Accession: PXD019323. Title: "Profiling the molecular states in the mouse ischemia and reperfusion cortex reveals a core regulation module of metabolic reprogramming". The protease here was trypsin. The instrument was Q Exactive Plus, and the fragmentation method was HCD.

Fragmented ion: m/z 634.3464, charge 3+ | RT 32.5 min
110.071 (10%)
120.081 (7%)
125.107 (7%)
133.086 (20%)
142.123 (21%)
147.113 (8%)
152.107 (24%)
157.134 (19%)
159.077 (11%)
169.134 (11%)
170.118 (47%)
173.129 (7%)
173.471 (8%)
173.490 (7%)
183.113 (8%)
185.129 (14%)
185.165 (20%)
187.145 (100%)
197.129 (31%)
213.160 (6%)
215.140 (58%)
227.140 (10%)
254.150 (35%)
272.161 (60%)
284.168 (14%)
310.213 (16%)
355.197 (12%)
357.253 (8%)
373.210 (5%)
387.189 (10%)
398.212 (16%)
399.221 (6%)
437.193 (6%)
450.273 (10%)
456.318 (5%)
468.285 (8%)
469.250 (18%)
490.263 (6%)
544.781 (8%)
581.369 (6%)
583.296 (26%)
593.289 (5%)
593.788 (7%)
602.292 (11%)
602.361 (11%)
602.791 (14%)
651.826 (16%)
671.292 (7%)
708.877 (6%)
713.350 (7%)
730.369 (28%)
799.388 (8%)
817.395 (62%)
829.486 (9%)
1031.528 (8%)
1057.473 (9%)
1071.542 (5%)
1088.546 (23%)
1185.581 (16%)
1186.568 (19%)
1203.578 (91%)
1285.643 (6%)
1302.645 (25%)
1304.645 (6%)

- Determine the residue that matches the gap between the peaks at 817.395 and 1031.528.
  The gap is 214.133, which matches lysine (K) with hydroxyisobutyrylation, residue mass 214.132.

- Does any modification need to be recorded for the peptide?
  Modified: yes (hydroxyisobutyrylation on K10).

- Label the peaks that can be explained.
  y1 (147.113), y4 (398.212), y5 (469.250), y6 (583.296), y7 (730.369), y8 (817.395), y9 (1031.528), y10 (1088.546), y10++ (544.781), y11 (1203.578), y11++ (602.292), y12 (1302.645), y12++ (651.826), b2 (215.140), y8-H2O (799.388), y11-H2O++ (593.289), b2-H2O (197.129), b3-H2O (310.213), b5-H2O (468.285), b6-H2O (581.369), a2 (187.145), internal AL-CO (157.134), internal SA (159.077), internal AL (185.129), internal LV-CO (185.165), internal LV (213.160), internal GK(+86.04) (272.161), internal TLSA (373.210), internal DGK(+86.04) (387.189), internal ALVD (399.221), immonium H (110.071), immonium F (120.081), y11-H2O++ 13C (593.788), y11++ 13C (602.791)

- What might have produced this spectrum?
  1. LTLSALVDGK(+86.04)SFNAGGHK | strong

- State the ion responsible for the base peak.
  The peak at m/z 187.145 is a2: the first 2 residues (LT), charge 1+, minus CO.